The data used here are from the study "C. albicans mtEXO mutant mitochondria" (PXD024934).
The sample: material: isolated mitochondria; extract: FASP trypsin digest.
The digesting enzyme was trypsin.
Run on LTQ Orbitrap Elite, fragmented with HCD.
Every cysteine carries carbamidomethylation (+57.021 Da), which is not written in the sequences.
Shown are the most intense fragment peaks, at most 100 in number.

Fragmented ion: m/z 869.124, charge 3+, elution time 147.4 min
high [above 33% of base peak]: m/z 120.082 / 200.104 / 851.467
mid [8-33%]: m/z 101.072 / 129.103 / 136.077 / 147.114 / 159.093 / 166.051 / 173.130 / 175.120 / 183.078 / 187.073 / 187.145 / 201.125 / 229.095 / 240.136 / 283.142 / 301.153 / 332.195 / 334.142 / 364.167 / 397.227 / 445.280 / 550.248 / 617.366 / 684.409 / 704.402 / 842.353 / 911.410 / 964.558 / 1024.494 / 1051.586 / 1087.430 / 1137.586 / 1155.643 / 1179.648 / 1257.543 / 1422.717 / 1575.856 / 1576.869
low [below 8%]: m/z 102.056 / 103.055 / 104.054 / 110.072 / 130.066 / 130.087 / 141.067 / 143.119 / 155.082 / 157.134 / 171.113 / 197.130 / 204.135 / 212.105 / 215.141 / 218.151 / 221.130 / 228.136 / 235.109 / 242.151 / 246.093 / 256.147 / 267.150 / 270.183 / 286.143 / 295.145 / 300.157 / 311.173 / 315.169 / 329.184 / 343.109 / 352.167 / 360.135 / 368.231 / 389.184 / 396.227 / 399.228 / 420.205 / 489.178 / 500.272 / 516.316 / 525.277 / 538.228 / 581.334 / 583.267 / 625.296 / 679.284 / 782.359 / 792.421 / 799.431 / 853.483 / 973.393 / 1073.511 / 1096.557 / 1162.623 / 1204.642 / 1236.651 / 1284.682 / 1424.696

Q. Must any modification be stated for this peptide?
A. No modifications to list.

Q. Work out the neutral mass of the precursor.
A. 2604.350 Da. Working: subtract the proton mass 1.00728 from the m/z, then multiply by 3.

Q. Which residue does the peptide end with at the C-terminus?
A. Lysine (K).

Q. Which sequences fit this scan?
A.
#1 AQTINNMEKPWLQSIFSTAINAK - near certain, 99%

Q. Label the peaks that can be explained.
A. 147.114 y1 +K | 218.151 y2 +A | 332.195 y3 +N | 445.280 y4 +I | 516.316 y5 +A | 617.366 y6 +T | 704.402 y7 +S | 851.467 y8 +F | 964.558 y9 +I | 1051.586 y10 +S | 1179.648 y11 +Q | 1575.856 y14 +PWL | 200.104 b2 +AQ | 301.153 b3 +T | 1137.586 b20(2+) | 129.103 y1-18 | 130.087 y1-17 | 201.125 y2-17 | 315.169 y3-17 | 1162.623 y11-17 | 183.078 b2-17 | 283.142 b3-18 | 396.227 b4-18 | 625.296 b6-17 | 187.145 internal TI-28 | 197.130 internal TI-18 | 215.141 internal TI | 228.136 internal IN | 229.095 internal NN | 235.109 internal FS | 242.151 internal LQ | 246.093 internal NM | 311.173 internal TIN-18 | 329.184 internal TIN | 360.135 internal NNM | 397.227 internal PWL | 489.178 internal NNME | 101.072 imm Q | 102.056 imm E | 104.054 imm M | 120.082 imm F | 159.093 imm W | 1576.869 y14 isotope
Probably co-isolated: ADFFGINMYEWCGK (2+), giving 187.073 b2 | 204.135 y2 | 334.142 b3 | 364.167 y3 | 550.248 y4 | 842.353 y6 | 973.393 y7 | 1257.543 y10